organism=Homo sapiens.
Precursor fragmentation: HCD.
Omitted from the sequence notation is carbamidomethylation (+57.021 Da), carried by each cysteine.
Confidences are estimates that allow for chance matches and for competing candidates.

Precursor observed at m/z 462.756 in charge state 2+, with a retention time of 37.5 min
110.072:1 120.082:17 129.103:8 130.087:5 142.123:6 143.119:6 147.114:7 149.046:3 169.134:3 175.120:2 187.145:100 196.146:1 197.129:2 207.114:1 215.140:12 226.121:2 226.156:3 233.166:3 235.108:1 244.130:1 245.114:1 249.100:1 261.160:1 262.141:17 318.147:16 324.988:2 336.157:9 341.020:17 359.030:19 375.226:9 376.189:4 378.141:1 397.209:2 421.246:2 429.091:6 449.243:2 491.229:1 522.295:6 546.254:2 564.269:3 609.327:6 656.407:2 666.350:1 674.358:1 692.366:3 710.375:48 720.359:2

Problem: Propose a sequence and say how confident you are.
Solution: TITSFIDK
Estimated probability: 99%

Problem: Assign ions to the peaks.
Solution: imm(F) at 120.082 | y1-H2O at 129.103 | y1-NH3 at 130.087 | y1 at 147.114 | a2 at 187.145 | b2-H2O at 197.129 | int. SF-CO at 207.114 | b2 at 215.140 | int. FI-CO at 233.166 | int. SF at 235.108 | y2-H2O at 244.130 | y2-NH3 at 245.114 | int. FI at 261.160 | y2 at 262.141 | int. TSF-H2O at 318.147 | int. TSF at 336.157 | y3 at 375.226 | int. FID at 376.189 | int. ITSF at 449.243 | y4 at 522.295 | y5 at 609.327 | y6-H2O at 692.366 | y6 at 710.375

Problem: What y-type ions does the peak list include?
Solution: y1, y2, y3, y4, y5 and y6.

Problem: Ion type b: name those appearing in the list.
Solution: b2.